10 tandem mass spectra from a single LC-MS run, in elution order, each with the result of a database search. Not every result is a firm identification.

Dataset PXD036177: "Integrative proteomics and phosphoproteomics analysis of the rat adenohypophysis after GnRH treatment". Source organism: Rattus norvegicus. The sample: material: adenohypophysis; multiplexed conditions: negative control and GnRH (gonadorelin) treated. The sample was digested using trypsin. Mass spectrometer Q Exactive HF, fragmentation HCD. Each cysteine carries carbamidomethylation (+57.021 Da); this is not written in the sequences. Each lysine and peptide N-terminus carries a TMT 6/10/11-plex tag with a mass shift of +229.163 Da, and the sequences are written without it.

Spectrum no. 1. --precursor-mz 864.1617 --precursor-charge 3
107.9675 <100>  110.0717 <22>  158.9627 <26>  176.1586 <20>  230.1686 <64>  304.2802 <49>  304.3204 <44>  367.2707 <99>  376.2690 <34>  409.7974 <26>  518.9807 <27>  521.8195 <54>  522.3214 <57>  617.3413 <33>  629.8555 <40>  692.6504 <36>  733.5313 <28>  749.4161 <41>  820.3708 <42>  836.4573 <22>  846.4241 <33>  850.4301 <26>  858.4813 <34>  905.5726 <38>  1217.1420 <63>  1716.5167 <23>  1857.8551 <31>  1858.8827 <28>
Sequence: DKYEPAAVSEHGDKK 0.90
Monoisotopic mass: 2589.4574 Da | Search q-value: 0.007 | Source protein: Sodium/potassium-transporting ATPase subunit alpha-1 (Atp1a1, P06685)
Peak assignments:
376.27 → y1 +K
733.53 → y2 +K
367.27 → y2^2+
905.57 → y4 +GD
521.82 → y5^2+ +H
629.86 → y7^2+ +SE
617.34 → b7^2+
858.48 → precursor-17^3+
110.07 → H immonium
230.17 → cleaved tag
522.32 → y5^2+ isotope

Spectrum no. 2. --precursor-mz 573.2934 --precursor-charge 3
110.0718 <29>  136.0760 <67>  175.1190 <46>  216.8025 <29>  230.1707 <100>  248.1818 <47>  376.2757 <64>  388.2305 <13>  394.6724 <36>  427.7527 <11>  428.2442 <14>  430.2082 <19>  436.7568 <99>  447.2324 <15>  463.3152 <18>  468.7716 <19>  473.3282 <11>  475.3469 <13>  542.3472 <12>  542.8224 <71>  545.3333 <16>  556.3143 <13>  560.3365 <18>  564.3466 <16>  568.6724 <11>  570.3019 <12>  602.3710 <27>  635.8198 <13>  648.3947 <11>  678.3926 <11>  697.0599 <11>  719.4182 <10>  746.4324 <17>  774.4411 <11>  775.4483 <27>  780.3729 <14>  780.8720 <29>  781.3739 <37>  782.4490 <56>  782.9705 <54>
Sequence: YNCDKMICR 0.90
Monoisotopic mass: 1716.8515 Da | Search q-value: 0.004
Peak assignments:
175.12 → y1 +R
468.77 → y5^2+
570.30 → b5^2+
635.82 → b6^2+ +M
136.08 → Y immonium
230.17 → cleaved tag

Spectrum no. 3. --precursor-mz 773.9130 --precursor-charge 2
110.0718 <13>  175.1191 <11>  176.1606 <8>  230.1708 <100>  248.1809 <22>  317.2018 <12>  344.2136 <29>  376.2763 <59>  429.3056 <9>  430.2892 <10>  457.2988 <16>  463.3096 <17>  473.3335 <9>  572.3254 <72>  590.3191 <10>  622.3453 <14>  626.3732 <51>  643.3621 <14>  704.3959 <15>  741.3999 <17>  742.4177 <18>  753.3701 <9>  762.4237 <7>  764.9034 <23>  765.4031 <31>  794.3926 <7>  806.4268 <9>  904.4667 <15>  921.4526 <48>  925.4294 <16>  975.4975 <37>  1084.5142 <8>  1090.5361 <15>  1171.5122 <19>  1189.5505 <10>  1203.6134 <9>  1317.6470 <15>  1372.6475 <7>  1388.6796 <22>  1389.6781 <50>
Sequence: NLDAYDYSK 0.99
Monoisotopic mass: 1545.8081 Da | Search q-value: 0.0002
Peak assignments:
376.28 → y1 +K
463.31 → y2 +S
626.37 → y3 +Y
741.40 → y4 +D
904.47 → y5 +Y
975.50 → y6 +A
1090.54 → y7 +D
1203.61 → y8 +L
344.21 → b1 +N
457.30 → b2 +L
572.33 → b3 +D
643.36 → b4 +A
806.43 → b5 +Y
921.45 → b6 +D
1084.51 → b7 +Y
429.31 → a2
764.90 → precursor-18^2+
765.40 → precursor-17^2+
230.17 → cleaved tag

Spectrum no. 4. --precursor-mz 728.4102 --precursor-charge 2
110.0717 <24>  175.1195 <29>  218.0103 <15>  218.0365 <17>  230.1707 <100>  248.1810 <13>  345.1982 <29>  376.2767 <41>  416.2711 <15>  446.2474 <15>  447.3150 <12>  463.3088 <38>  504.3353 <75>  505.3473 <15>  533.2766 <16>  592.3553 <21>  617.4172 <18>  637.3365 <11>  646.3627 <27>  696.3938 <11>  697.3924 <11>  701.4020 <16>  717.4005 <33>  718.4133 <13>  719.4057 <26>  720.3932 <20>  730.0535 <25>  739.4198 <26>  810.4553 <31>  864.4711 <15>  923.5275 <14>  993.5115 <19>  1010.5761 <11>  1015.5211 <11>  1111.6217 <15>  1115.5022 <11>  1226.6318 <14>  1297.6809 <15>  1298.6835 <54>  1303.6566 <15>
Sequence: DTSLAFESK 0.99
Monoisotopic mass: 1454.8023 Da | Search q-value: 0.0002 | Source protein: Serine/threonine-protein kinase MRCK beta (Cdc42bpb, Q7TT49)
Peak assignments:
376.28 → y1 +K
463.31 → y2 +S
592.36 → y3 +E
739.42 → y4 +F
810.46 → y5 +A
1010.58 → y7 +SL
1111.62 → y8 +T
345.20 → b1 +D
446.25 → b2 +T
533.28 → b3 +S
646.36 → b4 +L
717.40 → b5 +A
864.47 → b6 +F
993.51 → b7 +E
719.41 → precursor-18^2+
230.17 → cleaved tag

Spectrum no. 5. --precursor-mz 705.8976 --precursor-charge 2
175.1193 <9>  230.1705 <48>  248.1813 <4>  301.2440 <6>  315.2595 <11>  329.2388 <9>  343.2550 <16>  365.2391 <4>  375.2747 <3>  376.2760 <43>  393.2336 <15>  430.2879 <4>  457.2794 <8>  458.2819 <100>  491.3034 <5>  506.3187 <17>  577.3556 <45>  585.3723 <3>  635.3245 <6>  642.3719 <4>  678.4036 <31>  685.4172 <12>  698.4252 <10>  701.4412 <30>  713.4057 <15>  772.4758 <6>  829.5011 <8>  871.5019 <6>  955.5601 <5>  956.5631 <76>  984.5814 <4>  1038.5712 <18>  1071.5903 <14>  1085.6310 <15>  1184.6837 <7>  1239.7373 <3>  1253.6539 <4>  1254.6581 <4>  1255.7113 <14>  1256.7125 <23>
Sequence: TEMEIAMK 0.45
Peak assignments:
376.28 → y1 +K
230.17 → cleaved tag

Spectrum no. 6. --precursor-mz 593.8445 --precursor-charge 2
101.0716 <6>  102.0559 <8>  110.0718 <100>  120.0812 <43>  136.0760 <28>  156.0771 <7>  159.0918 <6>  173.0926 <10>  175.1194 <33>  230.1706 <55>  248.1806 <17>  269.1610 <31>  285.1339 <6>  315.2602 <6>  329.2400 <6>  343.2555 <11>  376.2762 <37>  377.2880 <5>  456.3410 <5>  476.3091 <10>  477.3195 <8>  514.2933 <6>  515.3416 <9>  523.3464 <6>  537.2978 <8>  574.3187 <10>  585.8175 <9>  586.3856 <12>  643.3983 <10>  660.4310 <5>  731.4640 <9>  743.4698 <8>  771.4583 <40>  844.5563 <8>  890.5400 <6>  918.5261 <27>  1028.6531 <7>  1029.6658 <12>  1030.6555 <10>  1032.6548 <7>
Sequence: TLAAGQFHI 0.98
Monoisotopic mass: 1185.6709 Da | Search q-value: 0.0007 | Source protein: Importin 8 (Ipo8, A0ABK0LLV8)
Peak assignments:
269.16 → y2 +HI
515.34 → b3 +TLA
643.40 → b5 +AG
771.46 → b6 +Q
918.53 → b7 +F
285.13 → int(FH)
101.07 → Q immonium
110.07 → H immonium
120.08 → F immonium
230.17 → cleaved tag

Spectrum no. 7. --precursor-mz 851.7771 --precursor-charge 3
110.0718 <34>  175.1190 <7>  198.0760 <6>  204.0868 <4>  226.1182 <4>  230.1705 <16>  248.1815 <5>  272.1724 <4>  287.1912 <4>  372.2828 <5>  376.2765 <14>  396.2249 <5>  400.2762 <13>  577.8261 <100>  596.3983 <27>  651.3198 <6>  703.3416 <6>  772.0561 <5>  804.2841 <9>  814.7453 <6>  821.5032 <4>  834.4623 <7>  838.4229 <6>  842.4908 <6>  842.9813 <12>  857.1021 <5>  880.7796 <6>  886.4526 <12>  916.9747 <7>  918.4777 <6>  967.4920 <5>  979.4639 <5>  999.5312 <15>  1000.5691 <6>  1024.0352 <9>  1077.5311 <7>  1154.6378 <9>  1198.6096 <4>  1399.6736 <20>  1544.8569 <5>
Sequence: GLPVPGACESSDPAVSVSWRPR 0.90
Monoisotopic mass: 2552.3008 Da | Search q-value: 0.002 | Source protein: Protein KTI12 homolog (Kti12, Q5I0L7)
Peak assignments:
175.12 → y1 +R
272.17 → y2 +P
1154.64 → y10
577.83 → y10^2+
979.46 → y18^2+
1077.53 → y20^2+ +PV
287.19 → b1 +G
400.28 → b2 +L
596.40 → b4 +PV
821.50 → b7 +PGA
1399.67 → b12
372.28 → a2
226.12 → int(PGA)
230.17 → cleaved tag

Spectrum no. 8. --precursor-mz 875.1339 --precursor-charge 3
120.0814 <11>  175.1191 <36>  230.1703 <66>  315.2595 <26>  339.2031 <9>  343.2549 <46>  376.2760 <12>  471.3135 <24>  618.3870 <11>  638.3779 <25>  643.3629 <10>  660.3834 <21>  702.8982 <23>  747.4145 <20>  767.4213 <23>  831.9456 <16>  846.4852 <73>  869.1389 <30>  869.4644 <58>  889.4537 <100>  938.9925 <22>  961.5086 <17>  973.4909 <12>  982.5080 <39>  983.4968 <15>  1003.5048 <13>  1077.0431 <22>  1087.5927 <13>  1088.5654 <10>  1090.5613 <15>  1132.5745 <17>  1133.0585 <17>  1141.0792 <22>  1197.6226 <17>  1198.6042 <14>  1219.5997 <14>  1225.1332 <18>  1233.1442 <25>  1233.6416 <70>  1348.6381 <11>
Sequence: IQFGNKEEEEDVSPLQFR 0.99
Monoisotopic mass: 2622.3695 Da | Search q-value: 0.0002 | Source protein: Elongator complex protein 1 (Elp1, Q8VHU4)
Peak assignments:
175.12 → y1 +R
660.38 → y5
747.41 → y6 +S
846.49 → y7 +V
961.51 → y8 +D
1090.56 → y9 +E
1219.60 → y10 +E
1348.64 → y11 +E
1003.50 → y15^2+
1077.04 → y16^2+ +F
1141.08 → y17^2+ +Q
343.25 → b1 +I
471.31 → b2 +Q
618.39 → b3 +F
638.38 → b7^2+
702.90 → b8^2+ +E
767.42 → b9^2+ +E
831.95 → b10^2+ +E
889.45 → b11^2+ +D
938.99 → b12^2+ +V
982.51 → b13^2+ +S
1225.13 → b17^2+
643.36 → y5-17
973.49 → b13-18^2+
315.26 → a1
869.14 → precursor-18^3+
869.46 → precursor-17^3+
339.20 → int(PLQ)
120.08 → F immonium
230.17 → cleaved tag

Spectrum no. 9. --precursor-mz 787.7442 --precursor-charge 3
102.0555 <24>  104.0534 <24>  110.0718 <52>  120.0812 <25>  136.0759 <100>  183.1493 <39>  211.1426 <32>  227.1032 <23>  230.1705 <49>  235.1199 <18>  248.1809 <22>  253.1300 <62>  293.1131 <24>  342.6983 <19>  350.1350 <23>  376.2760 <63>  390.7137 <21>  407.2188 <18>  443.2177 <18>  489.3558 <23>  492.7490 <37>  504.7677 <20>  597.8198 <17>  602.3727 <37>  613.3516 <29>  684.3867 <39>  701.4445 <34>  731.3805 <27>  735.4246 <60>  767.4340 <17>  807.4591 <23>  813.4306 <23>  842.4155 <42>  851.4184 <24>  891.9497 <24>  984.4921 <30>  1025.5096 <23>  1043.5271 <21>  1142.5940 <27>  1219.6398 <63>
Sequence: SGPAAAEETVPEWASCLK 0.90
Monoisotopic mass: 2360.2088 Da | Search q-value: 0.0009 | Source protein: Synaptopodin (Synpo, Q9Z327)
Peak assignments:
376.28 → y1 +K
489.36 → y2 +L
807.46 → y5 +ASC
1219.64 → y8 +PEW
613.35 → b5
684.39 → b6 +A
813.43 → b7 +E
1043.53 → b9 +ET
1142.59 → b10 +V
1025.51 → b9-18
102.06 → E immonium
230.17 → cleaved tag

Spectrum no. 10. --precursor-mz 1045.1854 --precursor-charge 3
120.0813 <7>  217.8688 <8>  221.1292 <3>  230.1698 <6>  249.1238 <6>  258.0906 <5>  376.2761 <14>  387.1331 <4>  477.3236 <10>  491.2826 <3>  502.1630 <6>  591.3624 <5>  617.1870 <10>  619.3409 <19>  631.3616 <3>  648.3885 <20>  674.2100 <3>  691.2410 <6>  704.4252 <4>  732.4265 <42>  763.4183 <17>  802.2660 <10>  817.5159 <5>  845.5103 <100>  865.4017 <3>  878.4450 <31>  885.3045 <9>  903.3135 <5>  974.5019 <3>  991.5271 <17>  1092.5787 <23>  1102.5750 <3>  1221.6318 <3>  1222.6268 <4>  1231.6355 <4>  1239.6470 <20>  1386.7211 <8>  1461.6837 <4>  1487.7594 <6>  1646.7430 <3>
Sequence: NFQILPCEDDGQTFFTLDDGNTK 0.99
Monoisotopic mass: 3132.5116 Da | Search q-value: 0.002
Peak assignments:
376.28 → y1 +K
477.32 → y2 +T
591.36 → y3 +N
648.39 → y4 +G
763.42 → y5 +D
878.45 → y6 +D
991.53 → y7 +L
1092.58 → y8 +T
1239.65 → y9 +F
1386.72 → y10 +F
1487.76 → y11 +T
491.28 → b2 +NF
619.34 → b3 +Q
732.43 → b4 +I
845.51 → b5 +L
1231.64 → b8 +PCE
1461.68 → b10 +DD
631.36 → y4-17
974.50 → y7-17
1221.63 → y9-18
1222.63 → y9-17
704.43 → a4
817.52 → a5
221.13 → int(TF-28)
249.12 → int(TF)
258.09 → int(PC)
387.13 → int(PCE)
502.16 → int(PCED)
617.19 → int(PCEDD)
674.21 → int(PCEDDG)
120.08 → F immonium
230.17 → cleaved tag